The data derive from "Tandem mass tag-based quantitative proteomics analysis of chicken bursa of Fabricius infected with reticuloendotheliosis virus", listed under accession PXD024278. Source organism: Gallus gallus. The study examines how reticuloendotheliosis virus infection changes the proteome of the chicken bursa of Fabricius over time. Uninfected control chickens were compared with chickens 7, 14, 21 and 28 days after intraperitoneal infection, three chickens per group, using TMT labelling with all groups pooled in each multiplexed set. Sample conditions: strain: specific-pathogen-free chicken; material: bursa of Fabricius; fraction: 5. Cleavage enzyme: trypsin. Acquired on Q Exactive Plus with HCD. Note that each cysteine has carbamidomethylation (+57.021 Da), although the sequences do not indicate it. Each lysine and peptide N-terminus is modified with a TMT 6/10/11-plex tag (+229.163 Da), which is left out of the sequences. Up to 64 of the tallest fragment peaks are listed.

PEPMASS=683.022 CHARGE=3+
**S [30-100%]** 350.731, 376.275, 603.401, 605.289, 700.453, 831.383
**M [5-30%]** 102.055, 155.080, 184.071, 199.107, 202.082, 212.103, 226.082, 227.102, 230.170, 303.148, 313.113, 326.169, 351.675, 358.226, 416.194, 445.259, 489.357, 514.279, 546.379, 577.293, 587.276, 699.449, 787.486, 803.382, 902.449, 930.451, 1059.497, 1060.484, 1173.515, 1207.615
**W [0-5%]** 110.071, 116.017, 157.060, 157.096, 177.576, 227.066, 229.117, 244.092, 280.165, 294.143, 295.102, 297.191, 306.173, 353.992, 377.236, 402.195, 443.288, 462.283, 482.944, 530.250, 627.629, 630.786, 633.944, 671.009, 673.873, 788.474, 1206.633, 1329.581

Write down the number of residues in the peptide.
15 amino acid residues.

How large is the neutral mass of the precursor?
Evaluating 3 × (m/z − 1.00728) gives 2046.044 Da.

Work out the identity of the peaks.
376.275 y(1) +K
489.357 y(2) +I
546.379 y(3) +G
603.401 y(4) +G
700.453 y(5) +P
350.731 y(5)^2+
787.486 y(6) +S
358.226 b(1) +Q
445.259 b(2) +S
605.289 b(3) +C
831.383 b(5) +PE
930.451 b(6) +V
1059.497 b(7) +E
587.276 b(3)-H2O
1329.581 b(10)-H2O
577.293 a(3)
155.080 int PG
184.071 int NS-H2O
199.107 int PE-CO
202.082 int NS
212.103 int PGG
226.082 int EN-H2O
227.102 int PE
229.117 int EV
244.092 int EN
326.169 int PEV
102.055 E immonium
230.170 whole tag

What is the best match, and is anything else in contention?
QSCPEVENSSPGGIK
How sure: 0.99
Alternative assignments: none in contention

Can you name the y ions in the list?
y1, y2, y3, y4, y5 and y6.

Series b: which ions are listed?
b1, b2, b3, b5, b6 and b7.